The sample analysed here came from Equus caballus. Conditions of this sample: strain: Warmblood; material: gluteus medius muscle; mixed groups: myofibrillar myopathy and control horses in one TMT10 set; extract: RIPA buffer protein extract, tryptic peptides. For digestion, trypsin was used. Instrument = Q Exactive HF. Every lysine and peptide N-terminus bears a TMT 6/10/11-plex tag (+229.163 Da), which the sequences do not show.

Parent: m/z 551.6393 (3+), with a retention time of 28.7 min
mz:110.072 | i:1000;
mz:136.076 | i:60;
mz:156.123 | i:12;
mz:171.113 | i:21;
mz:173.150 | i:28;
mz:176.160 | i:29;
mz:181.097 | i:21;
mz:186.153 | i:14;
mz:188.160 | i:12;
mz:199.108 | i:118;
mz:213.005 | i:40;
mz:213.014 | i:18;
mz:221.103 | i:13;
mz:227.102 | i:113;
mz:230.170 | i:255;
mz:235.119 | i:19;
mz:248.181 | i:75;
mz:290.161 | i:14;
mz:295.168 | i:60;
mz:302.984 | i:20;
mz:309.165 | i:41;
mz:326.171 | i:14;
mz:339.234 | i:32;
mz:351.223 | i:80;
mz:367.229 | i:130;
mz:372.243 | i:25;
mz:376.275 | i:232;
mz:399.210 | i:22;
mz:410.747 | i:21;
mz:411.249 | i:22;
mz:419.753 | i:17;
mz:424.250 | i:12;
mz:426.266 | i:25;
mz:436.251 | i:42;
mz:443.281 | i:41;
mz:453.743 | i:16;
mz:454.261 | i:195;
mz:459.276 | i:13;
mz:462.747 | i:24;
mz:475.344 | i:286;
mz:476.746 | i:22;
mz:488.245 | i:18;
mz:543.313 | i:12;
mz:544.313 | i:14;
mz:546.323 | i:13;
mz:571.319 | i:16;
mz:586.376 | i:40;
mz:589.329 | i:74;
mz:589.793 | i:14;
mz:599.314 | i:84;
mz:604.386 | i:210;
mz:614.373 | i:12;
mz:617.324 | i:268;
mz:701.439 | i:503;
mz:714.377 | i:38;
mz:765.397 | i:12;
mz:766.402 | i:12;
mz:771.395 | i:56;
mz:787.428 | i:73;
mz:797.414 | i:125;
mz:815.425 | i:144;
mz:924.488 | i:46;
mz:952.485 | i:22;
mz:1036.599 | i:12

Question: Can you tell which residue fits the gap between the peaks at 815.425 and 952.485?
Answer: The separation is 137.060, consistent with histidine (H) at residue mass 137.059.

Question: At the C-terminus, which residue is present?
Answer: Lysine (K).

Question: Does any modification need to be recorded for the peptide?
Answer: No, none.

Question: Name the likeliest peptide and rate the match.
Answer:
#1 HSYPTHPEVK	near certain

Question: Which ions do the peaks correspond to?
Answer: H immonium at 110.072, y4 at 701.439, y2 at 475.344, b3 at 617.324, tag ion at 230.170, y1 at 376.275, y3 at 604.386, b2 at 454.261, b5 at 815.425, b1 at 367.229, b5-H2O at 797.414, int PT at 199.108, int PE at 227.102, b3-H2O at 599.314, y4++ at 351.223, a3 at 589.329, a5 at 787.428, Y immonium at 136.076, a6 at 924.488, b2-H2O at 436.251, b3++ at 309.165, y3-H2O at 586.376, b4 at 714.377, a1 at 339.234, a2 at 426.266, b6++ at 476.746, b6 at 952.485, b5-H2O++ at 399.210, y5-H2O++ iso1 at 411.249, int PT-CO at 171.113, y5-H2O++ at 410.747, int PT-H2O at 181.097, int HP at 235.119, y5++ at 419.753, int PEV at 326.171, b8++ at 589.793, y7 at 1036.599

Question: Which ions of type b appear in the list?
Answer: b1, b2, b3, b4, b5, b6 and b8.

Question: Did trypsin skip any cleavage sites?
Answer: It has none.